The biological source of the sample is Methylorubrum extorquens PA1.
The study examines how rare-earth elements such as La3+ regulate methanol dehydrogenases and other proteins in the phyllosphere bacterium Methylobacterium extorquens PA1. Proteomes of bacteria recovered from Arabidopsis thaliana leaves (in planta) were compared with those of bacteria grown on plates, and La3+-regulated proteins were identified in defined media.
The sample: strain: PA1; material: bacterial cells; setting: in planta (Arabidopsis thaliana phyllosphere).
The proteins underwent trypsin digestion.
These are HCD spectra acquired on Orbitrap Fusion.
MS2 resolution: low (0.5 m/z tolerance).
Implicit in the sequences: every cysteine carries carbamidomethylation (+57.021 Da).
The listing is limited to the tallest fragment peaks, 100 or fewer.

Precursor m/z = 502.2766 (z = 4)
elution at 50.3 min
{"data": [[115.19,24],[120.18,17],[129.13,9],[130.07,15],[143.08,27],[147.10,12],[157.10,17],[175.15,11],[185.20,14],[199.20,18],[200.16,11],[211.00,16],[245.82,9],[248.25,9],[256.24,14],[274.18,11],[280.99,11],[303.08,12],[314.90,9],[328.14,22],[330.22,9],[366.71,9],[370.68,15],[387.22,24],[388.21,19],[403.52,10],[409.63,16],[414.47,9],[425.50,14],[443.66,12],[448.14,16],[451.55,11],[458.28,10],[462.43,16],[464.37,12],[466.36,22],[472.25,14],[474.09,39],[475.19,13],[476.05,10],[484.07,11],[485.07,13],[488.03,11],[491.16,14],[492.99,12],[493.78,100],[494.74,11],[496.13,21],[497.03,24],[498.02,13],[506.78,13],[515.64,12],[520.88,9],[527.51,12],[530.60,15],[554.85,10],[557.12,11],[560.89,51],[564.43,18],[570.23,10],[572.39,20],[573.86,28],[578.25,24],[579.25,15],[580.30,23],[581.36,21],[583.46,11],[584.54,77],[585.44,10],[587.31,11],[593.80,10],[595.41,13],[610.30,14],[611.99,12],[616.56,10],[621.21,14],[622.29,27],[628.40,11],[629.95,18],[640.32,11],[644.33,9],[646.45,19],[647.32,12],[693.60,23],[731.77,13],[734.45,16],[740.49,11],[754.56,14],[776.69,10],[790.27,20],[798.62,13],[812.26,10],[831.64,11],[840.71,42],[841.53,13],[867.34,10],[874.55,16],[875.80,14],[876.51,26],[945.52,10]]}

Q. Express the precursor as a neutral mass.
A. 2005.077 Da, from (m/z − 1.00728) × 4.

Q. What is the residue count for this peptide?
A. A total of 19 residues.

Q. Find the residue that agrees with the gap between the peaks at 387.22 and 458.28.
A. The two peaks differ by 71.06; this matches alanine (A), residue mass 71.04.

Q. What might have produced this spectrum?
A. PEVQAAPRPLAAAEM(ox)AIVR (0.95)

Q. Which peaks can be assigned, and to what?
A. y1 = 175.15 | y2 = 274.18 | y3 = 387.22 | y4 = 458.28 | b9 2+ = 474.09 | y6 = 734.45 | y16 2+ = 840.71 | y8 = 876.51

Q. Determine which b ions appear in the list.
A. b9.